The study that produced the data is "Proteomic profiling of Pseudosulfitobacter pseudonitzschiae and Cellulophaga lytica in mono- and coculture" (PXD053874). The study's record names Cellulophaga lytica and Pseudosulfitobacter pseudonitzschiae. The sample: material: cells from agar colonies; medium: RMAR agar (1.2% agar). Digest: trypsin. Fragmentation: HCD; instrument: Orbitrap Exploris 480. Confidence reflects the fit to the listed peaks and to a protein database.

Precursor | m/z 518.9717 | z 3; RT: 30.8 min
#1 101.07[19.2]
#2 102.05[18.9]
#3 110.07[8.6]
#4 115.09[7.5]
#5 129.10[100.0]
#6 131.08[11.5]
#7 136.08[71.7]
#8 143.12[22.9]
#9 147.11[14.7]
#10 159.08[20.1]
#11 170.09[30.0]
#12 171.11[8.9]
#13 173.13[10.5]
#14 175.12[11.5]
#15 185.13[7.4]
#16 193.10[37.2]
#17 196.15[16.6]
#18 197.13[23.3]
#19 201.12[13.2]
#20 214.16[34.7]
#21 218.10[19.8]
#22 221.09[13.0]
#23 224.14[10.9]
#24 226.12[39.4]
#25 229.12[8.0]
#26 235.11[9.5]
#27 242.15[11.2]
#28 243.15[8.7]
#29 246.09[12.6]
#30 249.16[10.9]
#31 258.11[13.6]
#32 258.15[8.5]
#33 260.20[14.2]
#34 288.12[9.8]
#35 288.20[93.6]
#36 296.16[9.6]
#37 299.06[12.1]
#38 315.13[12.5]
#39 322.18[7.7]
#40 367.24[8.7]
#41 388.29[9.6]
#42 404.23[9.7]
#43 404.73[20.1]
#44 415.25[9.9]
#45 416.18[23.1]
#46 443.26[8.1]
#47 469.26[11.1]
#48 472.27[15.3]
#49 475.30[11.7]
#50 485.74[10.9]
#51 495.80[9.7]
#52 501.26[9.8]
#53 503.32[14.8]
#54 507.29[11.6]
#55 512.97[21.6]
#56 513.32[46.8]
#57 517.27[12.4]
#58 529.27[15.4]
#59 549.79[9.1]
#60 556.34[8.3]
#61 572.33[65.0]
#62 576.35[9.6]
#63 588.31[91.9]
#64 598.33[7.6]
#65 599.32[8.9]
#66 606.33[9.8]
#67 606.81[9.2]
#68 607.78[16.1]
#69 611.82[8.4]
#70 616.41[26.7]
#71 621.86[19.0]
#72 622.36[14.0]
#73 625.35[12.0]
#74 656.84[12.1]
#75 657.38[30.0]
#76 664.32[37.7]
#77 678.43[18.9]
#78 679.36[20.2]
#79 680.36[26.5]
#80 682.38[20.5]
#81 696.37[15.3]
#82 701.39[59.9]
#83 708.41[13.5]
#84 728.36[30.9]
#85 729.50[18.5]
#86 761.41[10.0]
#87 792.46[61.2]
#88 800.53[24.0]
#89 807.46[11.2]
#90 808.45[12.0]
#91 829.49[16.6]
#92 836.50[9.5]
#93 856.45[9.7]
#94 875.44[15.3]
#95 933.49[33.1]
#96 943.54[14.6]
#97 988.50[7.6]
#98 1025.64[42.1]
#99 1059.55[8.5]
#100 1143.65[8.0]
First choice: QLAVSLNKIANDIR
Probability correct: 0.99
Mods: none
Formula: C67H119N21O21
Theoretical neutral mass: 1553.8889 Da
Mass error: +2.8 ppm
Protein: Fumarate hydratase class II (fumC, F0RAG1)
Location: 284-297
Protein's organism: Cellulophaga lytica
Annotation:
mz,ion
101.07,a1
175.12,y1
214.16,a2
224.14,b2-18
242.15,b2
258.15,internal AVS
288.20,y2
296.16,b3-17
415.25,y7(2+)
443.26,internal SLNK
472.27,y8(2+)
475.30,b9-18(2+)
512.97,p-18(3+)
517.27,y4
572.33,y10(2+)
588.31,y5
621.86,y11(2+)
625.35,b12-18(2+)
657.38,y12(2+)
682.38,b13-17(2+)
701.39,y6
708.41,b7-18
829.49,y7
836.50,b8-18
943.54,y8
1143.65,y10
Looks chimeric with: TGEQIPQALIDKIK (3+), giving y1 147.11, b2 159.08, y2 260.20, b3 288.12, y3 388.29, b4 416.18, y4 503.32, b5 529.27, y7 800.53, y9 1025.64